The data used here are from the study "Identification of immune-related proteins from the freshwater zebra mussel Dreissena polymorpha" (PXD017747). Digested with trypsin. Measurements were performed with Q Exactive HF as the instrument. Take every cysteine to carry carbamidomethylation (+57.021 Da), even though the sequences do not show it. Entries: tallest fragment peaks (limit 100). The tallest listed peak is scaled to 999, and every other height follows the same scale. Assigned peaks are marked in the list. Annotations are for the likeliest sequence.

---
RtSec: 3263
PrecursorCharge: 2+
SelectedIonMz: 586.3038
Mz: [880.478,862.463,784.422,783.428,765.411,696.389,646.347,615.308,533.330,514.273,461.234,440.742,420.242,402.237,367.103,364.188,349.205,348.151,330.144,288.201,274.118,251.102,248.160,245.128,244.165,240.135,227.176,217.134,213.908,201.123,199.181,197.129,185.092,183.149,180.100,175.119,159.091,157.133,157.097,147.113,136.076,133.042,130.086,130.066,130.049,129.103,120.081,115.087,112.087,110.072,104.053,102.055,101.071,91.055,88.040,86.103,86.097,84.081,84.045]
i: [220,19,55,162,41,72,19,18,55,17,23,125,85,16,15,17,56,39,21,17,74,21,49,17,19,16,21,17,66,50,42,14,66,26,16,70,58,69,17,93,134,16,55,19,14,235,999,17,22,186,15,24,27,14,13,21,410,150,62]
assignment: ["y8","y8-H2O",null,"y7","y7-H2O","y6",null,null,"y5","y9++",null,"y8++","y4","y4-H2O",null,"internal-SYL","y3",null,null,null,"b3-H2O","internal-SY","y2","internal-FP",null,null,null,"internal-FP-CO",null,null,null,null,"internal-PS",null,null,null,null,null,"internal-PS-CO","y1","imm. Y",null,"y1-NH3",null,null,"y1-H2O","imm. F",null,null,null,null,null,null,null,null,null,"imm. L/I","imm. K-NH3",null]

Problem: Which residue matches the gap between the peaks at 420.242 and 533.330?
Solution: The gap equals 113.088 and corresponds to leucine or isoleucine (L/I), which has a residue mass of 113.084.

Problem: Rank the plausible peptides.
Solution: GSFPSYLATTK, 0.99

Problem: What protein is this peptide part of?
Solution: VWFD domain-containing protein (DPMN_057009, A0A9D4HU52), residues 1190 to 1200.

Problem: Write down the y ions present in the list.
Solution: y1, y2, y3, y4, y5, y6, y7, y8 and y9.

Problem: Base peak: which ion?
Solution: The ion at m/z 120.081 is imm. F, corresponding to the immonium ion of phenylalanine.